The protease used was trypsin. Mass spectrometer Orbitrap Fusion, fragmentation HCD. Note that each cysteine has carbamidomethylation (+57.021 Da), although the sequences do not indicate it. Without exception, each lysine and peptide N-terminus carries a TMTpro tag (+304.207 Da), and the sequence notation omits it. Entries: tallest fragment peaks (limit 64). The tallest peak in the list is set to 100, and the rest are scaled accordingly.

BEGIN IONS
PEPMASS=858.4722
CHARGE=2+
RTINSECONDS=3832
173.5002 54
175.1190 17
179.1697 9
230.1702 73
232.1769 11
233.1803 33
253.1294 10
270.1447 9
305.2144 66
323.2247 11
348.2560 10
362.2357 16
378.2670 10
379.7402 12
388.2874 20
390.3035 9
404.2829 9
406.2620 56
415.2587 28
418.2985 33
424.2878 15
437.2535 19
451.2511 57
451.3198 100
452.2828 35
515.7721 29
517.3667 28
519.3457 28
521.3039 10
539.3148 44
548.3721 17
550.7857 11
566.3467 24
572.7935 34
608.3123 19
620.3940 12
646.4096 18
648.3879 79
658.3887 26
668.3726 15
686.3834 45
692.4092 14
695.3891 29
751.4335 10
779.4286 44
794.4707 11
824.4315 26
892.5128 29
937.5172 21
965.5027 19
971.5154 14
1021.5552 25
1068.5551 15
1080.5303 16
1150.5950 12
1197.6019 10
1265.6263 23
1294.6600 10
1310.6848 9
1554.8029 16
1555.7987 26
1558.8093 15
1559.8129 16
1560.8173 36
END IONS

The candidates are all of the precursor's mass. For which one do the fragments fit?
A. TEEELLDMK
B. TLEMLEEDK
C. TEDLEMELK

Option B.

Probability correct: 99%
Annotation: 451.3198 y1; 648.3879 b3; 305.2144 tag ion; 406.2620 b1; 779.4286 b4; 695.3891 y3; 892.5128 b5; 519.3457 b2; 824.4315 y4; 1021.5552 b6; 566.3467 y2; 1265.6263 b8; 937.5172 y5; 1068.5551 y6; 620.3940 a3; 1150.5950 b7; 1197.6019 y7; 751.4335 a4; 378.2670 a1; 1310.6848 y8